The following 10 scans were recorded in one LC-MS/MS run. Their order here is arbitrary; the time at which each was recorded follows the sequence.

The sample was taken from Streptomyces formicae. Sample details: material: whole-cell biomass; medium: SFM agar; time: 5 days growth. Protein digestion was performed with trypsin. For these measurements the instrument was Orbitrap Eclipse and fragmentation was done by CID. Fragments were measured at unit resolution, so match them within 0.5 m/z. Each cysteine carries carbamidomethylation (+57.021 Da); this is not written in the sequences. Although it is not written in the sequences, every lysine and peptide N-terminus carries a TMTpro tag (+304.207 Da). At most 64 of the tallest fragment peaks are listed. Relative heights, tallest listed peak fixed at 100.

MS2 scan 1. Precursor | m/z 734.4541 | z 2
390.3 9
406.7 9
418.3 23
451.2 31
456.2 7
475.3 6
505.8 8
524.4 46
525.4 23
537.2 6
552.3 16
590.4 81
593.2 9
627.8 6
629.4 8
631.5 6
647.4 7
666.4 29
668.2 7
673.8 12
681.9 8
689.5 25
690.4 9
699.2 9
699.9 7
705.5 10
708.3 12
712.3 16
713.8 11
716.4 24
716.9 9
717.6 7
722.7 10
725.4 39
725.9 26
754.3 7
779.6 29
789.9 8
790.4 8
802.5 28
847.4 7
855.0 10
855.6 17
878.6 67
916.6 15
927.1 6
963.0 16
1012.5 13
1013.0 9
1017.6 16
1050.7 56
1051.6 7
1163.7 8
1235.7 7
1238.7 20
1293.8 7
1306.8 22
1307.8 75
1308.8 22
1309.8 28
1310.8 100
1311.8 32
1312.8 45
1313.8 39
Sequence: LGDVLNTK
Chance of being right: 99%
What each peak is:
390.3	a1 or y4++
418.3	b1
451.2	y1
475.3	b2
552.3	y2
590.4	b3
666.4	y3
689.5	b4
690.4	b4 isotope
725.4	prec-H2O++
779.6	y4
802.5	b5
878.6	y5
916.6	b6
1017.6	b7
1050.7	y7
1051.6	y7 isotope
RT: 73.7 min

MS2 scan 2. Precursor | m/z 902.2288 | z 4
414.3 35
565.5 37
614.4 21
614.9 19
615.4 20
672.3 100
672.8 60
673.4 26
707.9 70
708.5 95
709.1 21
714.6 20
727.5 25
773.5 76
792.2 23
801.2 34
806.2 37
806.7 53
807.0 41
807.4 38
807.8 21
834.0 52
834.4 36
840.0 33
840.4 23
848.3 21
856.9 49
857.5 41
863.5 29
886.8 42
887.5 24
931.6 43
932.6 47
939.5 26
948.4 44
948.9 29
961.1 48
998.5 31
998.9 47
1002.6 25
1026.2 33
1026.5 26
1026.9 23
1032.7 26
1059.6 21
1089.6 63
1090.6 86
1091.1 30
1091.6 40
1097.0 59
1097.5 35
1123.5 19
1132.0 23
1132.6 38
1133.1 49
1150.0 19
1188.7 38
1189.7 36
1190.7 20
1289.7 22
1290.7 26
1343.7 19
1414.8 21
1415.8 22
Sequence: ERAELPEVDAPVTPGAGGEHTVSAGFLTVPAAR
Chance of being right: 99%
What each peak is:
414.3	y4
565.5	b7++
614.4	y6
614.9	b8++
672.3	b9++
707.9	b10++
727.5	y7
806.2	b12++
807.4	y16++
840.0	b22+++
931.6	y9
948.4	y20++
998.9	y21++
1002.6	y10
1026.2	b18++
1089.6	y11
1090.6	b19++
1097.0	y23++
1097.5	b30+++
1132.6	y24++
1188.7	y12
1289.7	y13
1343.7	b9
1414.8	b10
1415.8	b10 isotope
RT: 77.0 min

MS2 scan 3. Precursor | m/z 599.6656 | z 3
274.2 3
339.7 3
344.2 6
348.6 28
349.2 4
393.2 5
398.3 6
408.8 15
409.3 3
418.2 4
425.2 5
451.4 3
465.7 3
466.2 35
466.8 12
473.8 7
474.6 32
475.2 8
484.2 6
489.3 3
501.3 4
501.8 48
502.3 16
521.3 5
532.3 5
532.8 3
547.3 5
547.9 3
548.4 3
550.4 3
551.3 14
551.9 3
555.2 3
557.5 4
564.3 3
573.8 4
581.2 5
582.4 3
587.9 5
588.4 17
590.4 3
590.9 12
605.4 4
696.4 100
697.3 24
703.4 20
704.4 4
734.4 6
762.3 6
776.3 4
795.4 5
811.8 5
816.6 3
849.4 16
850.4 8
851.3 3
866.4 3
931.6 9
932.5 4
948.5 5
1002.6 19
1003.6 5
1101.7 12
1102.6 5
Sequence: LAVDLDAVPDTAHR
Chance of being right: 99%
What each peak is:
348.6	y6++
408.8	b5++
466.2	y4-H2O or b6++
484.2	y4
489.3	b2
501.8	b7++
547.9	y10++
551.3	b8++
588.4	b3
590.9	b9-H2O++
605.4	y11++
696.4	y6
697.3	y6 isotope
703.4	b4
704.4	b4 isotope
795.4	y7
816.6	b5
849.4	y8-NH3
850.4	y8-NH3 isotope
866.4	y8
931.6	b6
932.5	b6 isotope
1002.6	b7
1003.6	b7 isotope
1101.7	b8
1102.6	b8 isotope
RT: 71.6 min

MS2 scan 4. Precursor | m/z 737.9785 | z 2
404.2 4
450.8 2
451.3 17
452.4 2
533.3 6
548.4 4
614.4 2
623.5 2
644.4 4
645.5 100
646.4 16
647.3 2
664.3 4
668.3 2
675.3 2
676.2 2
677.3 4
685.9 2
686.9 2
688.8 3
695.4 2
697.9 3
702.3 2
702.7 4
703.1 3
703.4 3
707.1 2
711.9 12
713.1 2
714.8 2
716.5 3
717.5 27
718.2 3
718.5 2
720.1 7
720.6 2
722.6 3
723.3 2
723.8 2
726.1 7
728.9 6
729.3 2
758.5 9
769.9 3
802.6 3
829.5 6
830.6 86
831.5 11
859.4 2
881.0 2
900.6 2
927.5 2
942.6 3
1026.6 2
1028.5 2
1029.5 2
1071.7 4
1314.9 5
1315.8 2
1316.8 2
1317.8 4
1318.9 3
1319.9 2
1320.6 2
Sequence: VELAIPPK
Chance of being right: 99%
What each peak is:
404.2	b1
451.3	y1
452.4	y1 isotope
533.3	b2
548.4	y2
645.5	y3
646.4	b3
647.3	b3 isotope
717.5	b4
758.5	y4
802.6	a5
829.5	y5
830.6	b5
831.5	b5 isotope
942.6	y6
1071.7	y7
RT: 78.6 min

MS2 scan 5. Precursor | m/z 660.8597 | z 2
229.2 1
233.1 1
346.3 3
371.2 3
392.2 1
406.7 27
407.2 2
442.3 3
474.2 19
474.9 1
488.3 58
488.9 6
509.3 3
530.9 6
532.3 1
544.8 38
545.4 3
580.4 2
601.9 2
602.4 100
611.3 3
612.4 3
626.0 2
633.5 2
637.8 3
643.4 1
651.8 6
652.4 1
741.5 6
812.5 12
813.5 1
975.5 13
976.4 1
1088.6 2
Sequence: HGLEAYLDV
Chance of being right: 99%
What each peak is:
233.1	y2
346.3	y3
371.2	b4++
406.7	b5++
442.3	b1
488.3	b6++
509.3	y4
544.8	b7++
580.4	y5
602.4	b8++
612.4	b3
651.8	prec-H2O++
741.5	b4
812.5	b5
813.5	b5 isotope
975.5	b6
976.4	b6 isotope
1088.6	b7
RT: 80.6 min

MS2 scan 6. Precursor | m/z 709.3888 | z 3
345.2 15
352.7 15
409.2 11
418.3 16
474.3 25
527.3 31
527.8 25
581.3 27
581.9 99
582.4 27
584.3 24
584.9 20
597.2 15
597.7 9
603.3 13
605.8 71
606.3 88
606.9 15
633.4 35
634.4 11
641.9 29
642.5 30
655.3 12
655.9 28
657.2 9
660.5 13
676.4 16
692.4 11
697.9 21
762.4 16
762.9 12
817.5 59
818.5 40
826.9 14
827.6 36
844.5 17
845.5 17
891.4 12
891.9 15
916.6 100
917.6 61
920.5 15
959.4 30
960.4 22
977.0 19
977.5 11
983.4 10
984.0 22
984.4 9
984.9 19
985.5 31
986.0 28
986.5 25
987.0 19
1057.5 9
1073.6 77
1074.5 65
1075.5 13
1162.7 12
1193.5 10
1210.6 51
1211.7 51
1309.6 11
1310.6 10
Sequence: LSQALVHNDQLEEGLR
Chance of being right: 99%
What each peak is:
345.2	y3
418.3	b1
474.3	y4
527.3	b7++
584.3	b8++
603.3	y5
605.8	y10++
633.4	b3
634.4	b3 isotope
641.9	b9++
655.3	y11++
762.4	b11++
817.5	b5
818.5	b5 isotope
826.9	b12++
844.5	y7
891.4	b13++
916.6	b6
917.6	b6 isotope
920.5	b14++
959.4	y8
960.4	y8 isotope
1073.6	y9
1074.5	y9 isotope
1210.6	y10
1309.6	y11
1310.6	y11 isotope
RT: 70.1 min

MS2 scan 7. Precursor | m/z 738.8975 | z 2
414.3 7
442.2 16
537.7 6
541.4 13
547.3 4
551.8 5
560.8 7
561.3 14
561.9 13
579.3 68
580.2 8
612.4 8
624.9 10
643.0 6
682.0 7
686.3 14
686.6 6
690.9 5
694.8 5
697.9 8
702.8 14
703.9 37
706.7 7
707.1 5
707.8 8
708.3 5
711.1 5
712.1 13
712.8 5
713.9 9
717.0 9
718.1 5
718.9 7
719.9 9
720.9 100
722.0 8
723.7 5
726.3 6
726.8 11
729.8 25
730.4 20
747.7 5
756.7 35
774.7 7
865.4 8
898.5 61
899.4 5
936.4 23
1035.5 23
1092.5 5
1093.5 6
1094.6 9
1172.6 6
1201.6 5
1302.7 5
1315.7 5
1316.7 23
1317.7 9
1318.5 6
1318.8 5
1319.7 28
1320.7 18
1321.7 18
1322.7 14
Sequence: HVANGDGFVTR
Chance of being right: 99%
What each peak is:
414.3	a1
442.2	b1
541.4	b2
561.3	y5-H2O
579.3	y5
580.2	y5 isotope
612.4	b3
708.3	b4-H2O
726.3	b4
729.8	prec-H2O++
865.4	y8
898.5	b6
899.4	b6 isotope
936.4	y9
1035.5	y10
1201.6	b9
1302.7	b10
RT: 44.9 min

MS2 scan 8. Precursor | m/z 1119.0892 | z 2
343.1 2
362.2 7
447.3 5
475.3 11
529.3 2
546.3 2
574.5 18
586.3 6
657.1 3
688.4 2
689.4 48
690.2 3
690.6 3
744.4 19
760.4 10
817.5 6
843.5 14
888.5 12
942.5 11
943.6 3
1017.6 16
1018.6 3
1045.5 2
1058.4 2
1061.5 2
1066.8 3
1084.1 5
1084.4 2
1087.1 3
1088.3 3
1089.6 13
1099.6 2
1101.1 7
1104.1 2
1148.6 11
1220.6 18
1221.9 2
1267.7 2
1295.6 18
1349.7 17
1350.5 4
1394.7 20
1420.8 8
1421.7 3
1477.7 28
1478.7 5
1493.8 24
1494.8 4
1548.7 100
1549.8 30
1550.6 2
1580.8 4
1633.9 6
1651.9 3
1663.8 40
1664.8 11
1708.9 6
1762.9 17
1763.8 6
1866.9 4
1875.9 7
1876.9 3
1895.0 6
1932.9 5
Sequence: GLVDAGAEMFVVSAGWPAR
Chance of being right: 99%
What each peak is:
343.1	y3
362.2	b1
447.3	a2
475.3	b2
529.3	y4
546.3	a3
574.5	b3
586.3	y5
689.4	b4
690.2	b4 isotope
744.4	y7
760.4	b5
817.5	b6
843.5	y8
888.5	b7
942.5	y9
943.6	y9 isotope
1017.6	b8
1018.6	b8 isotope
1089.6	y10
1148.6	b9
1220.6	y11
1267.7	a10
1295.6	b10
1349.7	y12
1350.5	y12 isotope
1394.7	b11
1420.8	y13
1421.7	y13 isotope
1477.7	y14
1478.7	y14 isotope
1493.8	b12
1494.8	b12 isotope
1548.7	y15
1549.8	y15 isotope
1580.8	b13
1633.9	b14-H2O
1651.9	b14
1663.8	y16
1664.8	y16 isotope
1708.9	b15
1762.9	y17
1763.8	y17 isotope
1866.9	a16
1875.9	y18
1895.0	b16
RT: 100.2 min

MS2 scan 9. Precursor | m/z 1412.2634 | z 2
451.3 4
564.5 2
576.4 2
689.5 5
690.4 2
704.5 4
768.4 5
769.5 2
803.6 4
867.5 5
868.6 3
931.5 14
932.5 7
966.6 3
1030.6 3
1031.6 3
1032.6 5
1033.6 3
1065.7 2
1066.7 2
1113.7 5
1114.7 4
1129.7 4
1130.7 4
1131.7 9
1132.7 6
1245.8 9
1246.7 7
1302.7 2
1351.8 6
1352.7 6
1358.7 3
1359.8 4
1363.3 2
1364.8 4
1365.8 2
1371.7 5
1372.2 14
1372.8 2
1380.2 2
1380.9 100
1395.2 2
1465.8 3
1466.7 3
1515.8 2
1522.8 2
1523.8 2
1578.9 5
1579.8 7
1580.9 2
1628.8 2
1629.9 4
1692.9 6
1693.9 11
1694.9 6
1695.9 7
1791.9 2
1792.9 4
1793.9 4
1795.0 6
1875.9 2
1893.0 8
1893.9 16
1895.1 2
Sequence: VTALNQTVNYGGGDVVYGM[Oxidation]IK
Chance of being right: 99%
What each peak is:
451.3	y1
564.5	y2
576.4	b3
689.5	b4
690.4	b4 isotope
768.4	y4
769.5	y4 isotope
803.6	b5
931.5	y5 or b6
1030.6	y6
1032.6	b7
1033.6	b7 isotope
1113.7	b8-H2O
1129.7	y7
1130.7	y7 isotope
1131.7	b8
1132.7	b8 isotope
1245.8	b9
1246.7	b9 isotope
1358.7	y10
1380.9	a10
1465.8	b11
1466.7	b11 isotope
1522.8	b12
1523.8	b12 isotope
1578.9	y12
1579.8	b13
1580.9	b13 isotope
1692.9	y13
1694.9	b14
1695.9	b14 isotope
1791.9	y14
RT: 79.5 min

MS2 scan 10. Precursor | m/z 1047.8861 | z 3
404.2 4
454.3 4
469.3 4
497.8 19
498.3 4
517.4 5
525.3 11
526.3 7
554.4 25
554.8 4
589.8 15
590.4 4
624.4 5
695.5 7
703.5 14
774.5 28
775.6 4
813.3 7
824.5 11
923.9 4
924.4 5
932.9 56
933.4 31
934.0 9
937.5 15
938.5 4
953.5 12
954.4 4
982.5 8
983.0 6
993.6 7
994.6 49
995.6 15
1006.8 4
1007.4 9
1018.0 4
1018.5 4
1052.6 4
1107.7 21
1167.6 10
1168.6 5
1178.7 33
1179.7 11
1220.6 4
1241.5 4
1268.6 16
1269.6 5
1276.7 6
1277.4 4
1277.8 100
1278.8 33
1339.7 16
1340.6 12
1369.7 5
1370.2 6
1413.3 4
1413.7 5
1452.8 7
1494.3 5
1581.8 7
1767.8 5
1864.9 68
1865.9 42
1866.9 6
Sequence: VIADAYGIAVPGEELATDVEEAVAHAAR
Chance of being right: 99%
What each peak is:
404.2	b1
454.3	y4
497.8	b7++
517.4	b2
525.3	y5
554.4	b8++
624.4	y6
695.5	y7
703.5	b4
774.5	b5
775.6	b5 isotope
824.5	y8
923.9	y18-H2O++
932.9	y18++
937.5	b6
938.5	b6 isotope
953.5	y9
954.4	y9 isotope
982.5	y19++
994.6	b7
995.6	b7 isotope
1018.5	y20++
1052.6	y10
1107.7	b8
1167.6	y11
1168.6	y11 isotope
1178.7	b9
1179.7	b9 isotope
1268.6	y12
1269.6	y12 isotope
1277.8	b10 or y25++
1339.7	y13
1340.6	y13 isotope
1370.2	y27++
1413.3	b25++
1452.8	y14
1581.8	y15
1767.8	y17
1864.9	y18
1865.9	y18 isotope
RT: 110.6 min